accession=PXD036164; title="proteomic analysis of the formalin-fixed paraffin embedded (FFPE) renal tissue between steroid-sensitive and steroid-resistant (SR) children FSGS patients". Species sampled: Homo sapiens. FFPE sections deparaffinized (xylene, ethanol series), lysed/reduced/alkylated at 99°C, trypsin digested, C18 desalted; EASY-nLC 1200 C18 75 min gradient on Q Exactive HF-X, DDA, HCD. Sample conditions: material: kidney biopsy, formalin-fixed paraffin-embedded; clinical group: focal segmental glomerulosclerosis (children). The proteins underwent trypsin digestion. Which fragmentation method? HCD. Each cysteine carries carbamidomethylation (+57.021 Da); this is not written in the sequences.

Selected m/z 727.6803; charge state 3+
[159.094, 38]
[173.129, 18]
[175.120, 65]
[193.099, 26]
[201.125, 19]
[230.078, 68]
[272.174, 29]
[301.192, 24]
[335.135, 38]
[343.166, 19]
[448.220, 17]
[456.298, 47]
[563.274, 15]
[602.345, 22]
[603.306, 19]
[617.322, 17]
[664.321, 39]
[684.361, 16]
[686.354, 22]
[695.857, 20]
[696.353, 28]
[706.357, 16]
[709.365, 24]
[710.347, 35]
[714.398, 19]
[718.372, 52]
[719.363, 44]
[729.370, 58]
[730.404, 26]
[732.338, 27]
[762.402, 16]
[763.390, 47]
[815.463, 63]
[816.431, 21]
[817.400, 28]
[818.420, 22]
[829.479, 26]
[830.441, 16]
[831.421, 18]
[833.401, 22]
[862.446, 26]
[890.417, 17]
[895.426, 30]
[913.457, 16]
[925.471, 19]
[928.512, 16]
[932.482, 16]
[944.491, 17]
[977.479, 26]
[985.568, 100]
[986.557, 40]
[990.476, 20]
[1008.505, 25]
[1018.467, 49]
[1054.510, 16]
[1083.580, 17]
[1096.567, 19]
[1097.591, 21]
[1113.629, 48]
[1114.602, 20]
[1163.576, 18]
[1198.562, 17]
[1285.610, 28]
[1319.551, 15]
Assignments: 1018.47 b9, 763.39 y7, 664.32 y6, 159.09 imm. W, 732.34 b6, 862.45 y8, 977.48 y9, 833.40 b7, 990.48 a9, 603.31 b5, 1163.58 y10, 890.42 b8, 1319.55 b11, 563.27 y5
Putative peptide: RPDFSETGQWDVVTETEGK
Estimated probability: 90%
Chemical formula: C94H141N25O35; Calculated monoisotopic mass: 2180.0022 Da; Precursor error: +7.7 ppm; Intensity explained: 21%; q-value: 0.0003; Protein match: Dimethylaniline monooxygenase [N-oxide-forming] 4 (FMO4, P31512); Location: 116-134; Taxon: Homo sapiens; Measured neutral mass: 2180.019 Da; Order taken from the database: R1-S5, E15-K19